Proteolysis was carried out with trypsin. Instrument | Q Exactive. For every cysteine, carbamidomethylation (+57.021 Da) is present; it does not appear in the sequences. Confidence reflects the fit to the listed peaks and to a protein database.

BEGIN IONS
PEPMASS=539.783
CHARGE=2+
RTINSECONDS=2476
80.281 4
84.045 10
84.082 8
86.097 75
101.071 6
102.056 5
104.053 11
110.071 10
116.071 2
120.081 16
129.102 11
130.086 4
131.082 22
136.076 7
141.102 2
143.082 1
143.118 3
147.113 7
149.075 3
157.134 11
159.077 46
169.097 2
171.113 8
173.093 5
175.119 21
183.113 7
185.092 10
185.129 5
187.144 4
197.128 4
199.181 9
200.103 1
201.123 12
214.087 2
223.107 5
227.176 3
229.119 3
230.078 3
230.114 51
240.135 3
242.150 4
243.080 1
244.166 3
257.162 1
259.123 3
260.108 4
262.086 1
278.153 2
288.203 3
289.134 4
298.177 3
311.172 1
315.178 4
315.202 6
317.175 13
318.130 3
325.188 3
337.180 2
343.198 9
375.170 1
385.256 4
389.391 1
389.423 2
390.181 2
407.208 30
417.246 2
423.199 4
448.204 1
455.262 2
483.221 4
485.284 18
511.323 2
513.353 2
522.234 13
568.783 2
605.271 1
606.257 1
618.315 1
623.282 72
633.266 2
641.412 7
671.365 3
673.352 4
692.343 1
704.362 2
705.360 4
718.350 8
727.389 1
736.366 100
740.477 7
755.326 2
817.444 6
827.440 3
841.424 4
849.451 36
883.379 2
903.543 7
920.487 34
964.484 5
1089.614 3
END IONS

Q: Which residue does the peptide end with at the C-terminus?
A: That is arginine (R).

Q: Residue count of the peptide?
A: It contains 10 residues.

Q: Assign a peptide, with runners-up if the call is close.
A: SAALLTDTMR
Match probability: 0.99

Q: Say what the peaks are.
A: 736.366 y6, 86.097 imm L/I, 623.282 y5, 230.114 b3, 159.077 b2, 849.451 y7, 920.487 y8, 407.208 y3, 131.082 a2, 175.119 y1, 522.234 y4, 104.053 imm M, 157.134 AL-CO internal, 343.198 b4, 199.181 LL-CO internal, 718.350 y6-H2O, 315.202 a4, 185.129 AL internal, 289.134 y2-NH3, 325.188 b4-H2O, 318.130 TDT internal, 227.176 LL internal, 390.181 y3-NH3, 143.082 AA internal, 605.271 y5-H2O, 606.257 y5-NH3

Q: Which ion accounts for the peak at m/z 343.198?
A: m/z 343.198 represents b4, namely the first 4 residues (SAAL), charge 1+.

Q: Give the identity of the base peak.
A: Peak m/z 736.366 -> y6: the last 6 residues (LTDTMR), charge 1+.